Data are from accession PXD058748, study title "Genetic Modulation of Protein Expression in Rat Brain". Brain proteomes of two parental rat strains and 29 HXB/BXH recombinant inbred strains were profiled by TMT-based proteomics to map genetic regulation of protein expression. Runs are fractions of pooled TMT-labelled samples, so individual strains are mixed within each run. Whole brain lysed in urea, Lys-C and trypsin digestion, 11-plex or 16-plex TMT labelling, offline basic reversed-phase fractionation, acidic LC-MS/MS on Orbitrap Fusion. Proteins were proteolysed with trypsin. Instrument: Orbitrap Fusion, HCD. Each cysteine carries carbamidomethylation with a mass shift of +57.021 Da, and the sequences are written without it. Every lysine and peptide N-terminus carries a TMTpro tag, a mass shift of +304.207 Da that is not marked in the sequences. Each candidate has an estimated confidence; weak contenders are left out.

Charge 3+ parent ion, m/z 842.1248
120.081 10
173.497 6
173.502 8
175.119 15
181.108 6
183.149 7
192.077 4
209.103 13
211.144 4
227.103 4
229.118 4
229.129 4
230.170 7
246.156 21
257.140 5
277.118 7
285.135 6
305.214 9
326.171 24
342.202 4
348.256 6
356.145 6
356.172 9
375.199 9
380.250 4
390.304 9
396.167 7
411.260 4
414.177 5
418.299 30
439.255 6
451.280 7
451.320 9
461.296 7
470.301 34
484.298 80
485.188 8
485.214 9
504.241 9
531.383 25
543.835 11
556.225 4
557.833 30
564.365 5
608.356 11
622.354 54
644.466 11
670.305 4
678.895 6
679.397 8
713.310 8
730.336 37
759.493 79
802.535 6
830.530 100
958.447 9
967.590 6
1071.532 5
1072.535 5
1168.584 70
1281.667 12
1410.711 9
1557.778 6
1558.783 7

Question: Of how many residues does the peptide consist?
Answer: Peptide length = 19 residues.

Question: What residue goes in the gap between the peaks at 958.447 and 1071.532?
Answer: Spacing 113.085 -> leucine or isoleucine (L/I), residue mass 113.084.

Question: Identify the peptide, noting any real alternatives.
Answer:
  ILLDAHFELPLDIPEEEAR (confidence 99%)

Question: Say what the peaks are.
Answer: [(830.530, "b5"), (484.298, "b6²⁺"), (759.493, "b4"), (1168.584, "y10"), (622.354, "b8²⁺"), (730.336, "y6"), (557.833, "b7²⁺"), (418.299, "b1"), (531.383, "b2"), (326.171, "int(PLD)"), (246.156, "y2"), (175.119, "y1"), (209.103, "int(AH)"), (1281.667, "y11"), (644.466, "b3"), (120.081, "imm F"), (504.241, "y4"), (390.304, "a1"), (305.214, "whole tag"), (375.199, "y3"), (485.214, "int(AHFE)"), (958.447, "y8"), (356.172, "int(AHF)"), (1410.711, "y12"), (679.397, "b9²⁺ 13C"), (713.310, "y6-NH3"), (485.188, "int(PEEE)"), (396.167, "int(HFE-H2O)"), (277.118, "int(FE)"), (1558.783, "y13 13C"), (183.149, "int(LP-CO)"), (802.535, "a5"), (285.135, "int(HF)"), (1557.778, "y13"), (439.255, "int(LPLD)"), (181.108, "int(AH-CO)"), (967.590, "b6"), (356.145, "int(PEE)"), (678.895, "b9²⁺"), (1072.535, "y9 13C"), (257.140, "int(HF-CO)"), (1071.532, "y9"), (414.177, "int(HFE)"), (227.103, "int(PE)"), (211.144, "int(LP)"), (556.225, "int(PEEEA)"), (229.129, "y2-NH3"), (229.118, "int(LD)"), (342.202, "int(LLD)")]